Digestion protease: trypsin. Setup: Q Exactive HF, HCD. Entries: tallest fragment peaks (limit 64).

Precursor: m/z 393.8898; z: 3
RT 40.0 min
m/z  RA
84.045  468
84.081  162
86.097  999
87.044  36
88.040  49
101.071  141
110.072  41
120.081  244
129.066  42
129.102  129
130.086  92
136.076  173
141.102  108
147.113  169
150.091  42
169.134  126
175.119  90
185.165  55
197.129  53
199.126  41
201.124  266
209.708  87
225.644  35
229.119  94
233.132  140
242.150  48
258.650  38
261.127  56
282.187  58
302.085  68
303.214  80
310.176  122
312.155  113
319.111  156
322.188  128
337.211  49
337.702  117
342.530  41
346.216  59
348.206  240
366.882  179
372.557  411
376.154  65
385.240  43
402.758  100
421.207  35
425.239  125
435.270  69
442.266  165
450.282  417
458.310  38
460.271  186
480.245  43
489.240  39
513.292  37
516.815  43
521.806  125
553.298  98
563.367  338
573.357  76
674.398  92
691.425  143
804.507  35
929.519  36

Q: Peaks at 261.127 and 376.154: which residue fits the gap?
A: For a gap of 115.027, the match is aspartate (D), with residue mass 115.027.

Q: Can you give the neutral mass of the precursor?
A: Subtract 1.00728 from the m/z and multiply the result by 3: 1178.648 Da.

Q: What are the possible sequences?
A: {"M(ox)LDIQLFRK": "99%"}

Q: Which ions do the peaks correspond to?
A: 147.113 [y1]; 303.214 [y2]; 450.282 [y3]; 225.644 [y3^2]; 563.367 [y4]; 282.187 [y4^2]; 691.425 [y5]; 346.216 [y5^2]; 804.507 [y6]; 402.758 [y6^2]; 460.271 [y7^2]; 516.815 [y8^2]; 261.127 [b2]; 376.154 [b3]; 489.240 [b4]; 129.102 [y1-H2O]; 130.086 [y1-NH3]; 674.398 [y5-NH3]; 337.702 [y5-NH3^2]; 197.129 [b2-CH4SO]; 312.155 [b3-CH4SO]; 425.239 [b4-CH4SO]; 553.298 [b5-CH4SO]; 233.132 [a2]; 372.557 [parent-CH4SO^3]; 201.124 [internal-LD-CO]; 229.119 [internal-LD]; 242.150 [internal-IQ]; 84.045 [imm(Q-NH3)]; 84.081 [imm(K-NH3)]; 86.097 [imm(L/I)]; 88.040 [imm(D)]; 101.071 [imm(Q)]; 120.081 [imm(F)]